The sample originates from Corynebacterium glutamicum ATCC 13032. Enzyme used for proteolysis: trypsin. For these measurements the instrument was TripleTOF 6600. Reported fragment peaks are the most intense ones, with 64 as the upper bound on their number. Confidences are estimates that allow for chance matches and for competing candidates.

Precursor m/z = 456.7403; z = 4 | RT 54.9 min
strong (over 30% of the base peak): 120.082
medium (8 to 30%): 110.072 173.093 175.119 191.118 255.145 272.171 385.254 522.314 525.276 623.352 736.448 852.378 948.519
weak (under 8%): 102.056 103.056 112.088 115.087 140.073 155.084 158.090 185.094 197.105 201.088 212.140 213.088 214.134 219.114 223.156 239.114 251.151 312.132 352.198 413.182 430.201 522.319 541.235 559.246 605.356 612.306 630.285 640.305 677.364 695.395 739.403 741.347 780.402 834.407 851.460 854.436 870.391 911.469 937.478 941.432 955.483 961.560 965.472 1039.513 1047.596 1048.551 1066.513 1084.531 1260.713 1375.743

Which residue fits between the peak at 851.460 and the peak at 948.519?
The residue matching the gap of 97.059 is proline (P), residue mass 97.053.

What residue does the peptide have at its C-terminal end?
Arginine (R)

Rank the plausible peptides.
1. FAETDGRVPDLTHIPR | very strong

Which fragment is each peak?
ion	m/z
immonium E	102.06
immonium H	110.07
immonium R-NH3	112.09
immonium F	120.08
y1-NH3	158.09
internal AE-CO	173.09
y1	175.12
a2	191.12
internal AE	201.09
internal PD	213.09
b2	219.11
internal HI-CO	223.16
internal TH	239.11
internal HI	251.15
y2-NH3	255.15
y2	272.17
internal LTH	352.20
y3	385.25
b8-NH3++	430.20
y4	522.31
y5-H2O	605.36
y5	623.35
internal PDLTHI	677.36
y6	736.45
y7	851.46
y8	948.52
y9	1047.60
y11	1260.71
y12	1375.74

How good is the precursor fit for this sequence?
The calculated m/z comes out at 456.7404, for an error of -0.3 ppm.

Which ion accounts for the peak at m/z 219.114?
Assignment for m/z 219.114: b2, i.e. the first 2 residues (FA), charge 1+.

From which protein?
Pyruvate kinase (pyk, Q46078), residues 332 to 347.